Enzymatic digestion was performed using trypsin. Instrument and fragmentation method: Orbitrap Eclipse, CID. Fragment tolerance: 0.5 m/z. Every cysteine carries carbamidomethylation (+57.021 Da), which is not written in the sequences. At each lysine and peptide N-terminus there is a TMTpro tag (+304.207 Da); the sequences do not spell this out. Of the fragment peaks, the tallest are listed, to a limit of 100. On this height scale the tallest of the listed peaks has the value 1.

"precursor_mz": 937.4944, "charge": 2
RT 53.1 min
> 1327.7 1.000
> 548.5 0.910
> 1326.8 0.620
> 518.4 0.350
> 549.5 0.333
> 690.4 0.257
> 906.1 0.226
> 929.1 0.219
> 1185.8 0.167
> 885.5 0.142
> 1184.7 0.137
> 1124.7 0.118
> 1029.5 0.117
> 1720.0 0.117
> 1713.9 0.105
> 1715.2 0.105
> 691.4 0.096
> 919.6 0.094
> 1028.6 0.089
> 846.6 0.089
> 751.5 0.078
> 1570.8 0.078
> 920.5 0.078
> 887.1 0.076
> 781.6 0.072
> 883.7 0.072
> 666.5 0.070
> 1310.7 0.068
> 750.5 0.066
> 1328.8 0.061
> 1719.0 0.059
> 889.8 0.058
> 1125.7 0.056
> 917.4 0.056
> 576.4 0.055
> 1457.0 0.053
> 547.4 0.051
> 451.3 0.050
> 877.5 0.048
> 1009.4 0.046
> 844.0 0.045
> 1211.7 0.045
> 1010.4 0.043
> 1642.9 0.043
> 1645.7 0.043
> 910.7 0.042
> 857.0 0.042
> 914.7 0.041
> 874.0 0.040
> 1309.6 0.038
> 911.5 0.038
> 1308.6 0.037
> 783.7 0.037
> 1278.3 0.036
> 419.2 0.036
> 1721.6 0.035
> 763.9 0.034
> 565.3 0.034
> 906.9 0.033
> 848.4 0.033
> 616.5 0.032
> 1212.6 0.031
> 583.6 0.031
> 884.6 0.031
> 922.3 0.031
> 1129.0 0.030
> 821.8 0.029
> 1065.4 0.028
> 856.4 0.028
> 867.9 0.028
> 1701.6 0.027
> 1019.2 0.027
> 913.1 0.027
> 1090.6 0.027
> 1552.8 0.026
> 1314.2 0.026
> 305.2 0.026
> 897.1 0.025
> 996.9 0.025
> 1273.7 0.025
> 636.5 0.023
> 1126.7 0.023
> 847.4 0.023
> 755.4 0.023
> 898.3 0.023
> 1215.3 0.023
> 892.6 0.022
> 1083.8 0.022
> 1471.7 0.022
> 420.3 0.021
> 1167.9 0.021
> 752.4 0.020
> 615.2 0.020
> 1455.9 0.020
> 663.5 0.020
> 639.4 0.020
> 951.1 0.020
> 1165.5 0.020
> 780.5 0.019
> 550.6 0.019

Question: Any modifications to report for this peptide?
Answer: No reportable modification.

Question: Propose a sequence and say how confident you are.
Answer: NGVDGVYDSDPK (prob. 0.99)

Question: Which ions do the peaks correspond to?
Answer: 548.5 (y2), 1326.8 (b10), 549.5 (y2 isotope), 690.4 (b4), 1184.7 (y8), 1124.7 (b8), 691.4 (b4 isotope), 1028.6 (y6), 846.6 (b6), 750.5 (y4), 1125.7 (b8 isotope), 547.4 (a3), 451.3 (y1), 1211.7 (b9), 1309.6 (b10-NH3), 1308.6 (b10-H2O), 1212.6 (b9 isotope), 847.4 (b6 isotope), 1455.9 (y11), 663.5 (y3)

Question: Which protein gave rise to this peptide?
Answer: Uridylate kinase (pyrH, A0A5P2DVC1), residues 178 to 189.

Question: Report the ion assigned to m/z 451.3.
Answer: The ion y1 gives the peak at m/z 451.3; it corresponds to the last residue (K), charge 1+.

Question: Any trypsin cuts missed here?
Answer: None.